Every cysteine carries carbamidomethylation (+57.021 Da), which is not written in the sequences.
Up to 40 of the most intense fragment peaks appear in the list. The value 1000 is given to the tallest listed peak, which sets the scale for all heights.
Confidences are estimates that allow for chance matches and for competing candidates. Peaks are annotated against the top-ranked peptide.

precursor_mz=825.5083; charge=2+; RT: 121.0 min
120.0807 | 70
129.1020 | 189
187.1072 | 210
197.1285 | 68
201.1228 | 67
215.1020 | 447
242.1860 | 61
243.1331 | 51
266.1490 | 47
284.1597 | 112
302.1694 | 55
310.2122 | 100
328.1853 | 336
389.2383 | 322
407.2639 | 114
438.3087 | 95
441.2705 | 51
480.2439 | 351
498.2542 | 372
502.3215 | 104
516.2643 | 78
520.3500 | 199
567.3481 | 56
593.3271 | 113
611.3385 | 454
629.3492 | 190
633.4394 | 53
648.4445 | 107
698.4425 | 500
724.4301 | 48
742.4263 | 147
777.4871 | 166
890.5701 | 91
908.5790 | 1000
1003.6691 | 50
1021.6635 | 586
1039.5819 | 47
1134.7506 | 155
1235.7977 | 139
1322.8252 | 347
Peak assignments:
mz,ion
908.58,y8+
1021.66,y9+
698.44,y6+
611.34,b6-H2O+
215.10,b2+
498.25,b5-H2O+
1322.83,y12+
328.19,b3+
389.24,y3+
187.11,a2+
520.35,int PLPVI
629.35,b6+
1134.75,y10+
742.43,b7+
1235.80,y11+
407.26,int PLPV
284.16,int IST-H2O
648.44,int PLPVIK
502.32,y4+
310.21,int LPV
438.31,int PVIK
890.57,y8-H2O+
516.26,b5+
197.13,int PV
201.12,int IS
242.19,int IK
567.35,int PVIKE
302.17,int IST
243.13,y2-H2O+
Suggested sequence: DVISTIIPLPVIKEL
How sure: 99%
Close rivals: none close
Modifications: none
Theoretical neutral mass: 1649.0015 Da
Precursor neutral mass: 1649.002 Da
Termini: one end was not made by the enzyme
Order taken from the database: D1-V2, P8-L9, P10-V11, K13-L15

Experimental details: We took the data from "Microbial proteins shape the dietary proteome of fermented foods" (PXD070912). Enzyme used for proteolysis: trypsin. Acquisition: HCD on Orbitrap Exploris 480.